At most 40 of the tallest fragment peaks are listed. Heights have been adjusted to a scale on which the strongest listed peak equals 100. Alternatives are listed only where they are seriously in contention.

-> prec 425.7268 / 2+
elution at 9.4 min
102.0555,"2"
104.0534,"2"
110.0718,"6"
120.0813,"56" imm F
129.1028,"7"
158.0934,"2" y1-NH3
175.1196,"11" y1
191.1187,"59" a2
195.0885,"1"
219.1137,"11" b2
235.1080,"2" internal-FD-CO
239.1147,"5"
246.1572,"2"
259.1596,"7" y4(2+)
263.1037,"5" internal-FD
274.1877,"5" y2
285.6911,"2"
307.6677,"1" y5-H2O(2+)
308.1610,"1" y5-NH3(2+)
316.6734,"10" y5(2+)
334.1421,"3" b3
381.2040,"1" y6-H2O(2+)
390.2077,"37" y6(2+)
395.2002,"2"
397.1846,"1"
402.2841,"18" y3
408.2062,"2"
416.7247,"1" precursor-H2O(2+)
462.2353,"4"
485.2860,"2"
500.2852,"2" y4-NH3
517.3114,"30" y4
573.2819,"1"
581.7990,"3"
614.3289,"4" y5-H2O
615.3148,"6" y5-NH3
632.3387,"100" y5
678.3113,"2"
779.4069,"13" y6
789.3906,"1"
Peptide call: AFDDKVR
Assignment confidence: 99%
Molecular formula: C37H59N11O12; Theoretical neutral mass: 849.4345 Da; Bond coverage: 6 of 6; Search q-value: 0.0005; From protein: FAD-dependent protein C-terminal domain-containing protein (SAMN02745219_00819, A0A1M6D481); Location: 262-268; Neutral mass: 849.439 Da; Stretches of unproven order: none

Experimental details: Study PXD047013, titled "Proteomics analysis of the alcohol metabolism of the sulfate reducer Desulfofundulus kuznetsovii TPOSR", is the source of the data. Derived from Desulfofundulus sp. TPOSR. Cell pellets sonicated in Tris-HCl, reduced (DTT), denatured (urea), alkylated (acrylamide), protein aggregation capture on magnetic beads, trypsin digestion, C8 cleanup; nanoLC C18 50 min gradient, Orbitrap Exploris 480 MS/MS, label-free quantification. Sample details: strain: TPOSR (DSM 110707); genome: GCF_011393055.1; material: cells; time: mid-exponential phase. Digest: trypsin. Acquired on Orbitrap Exploris 480 with HCD.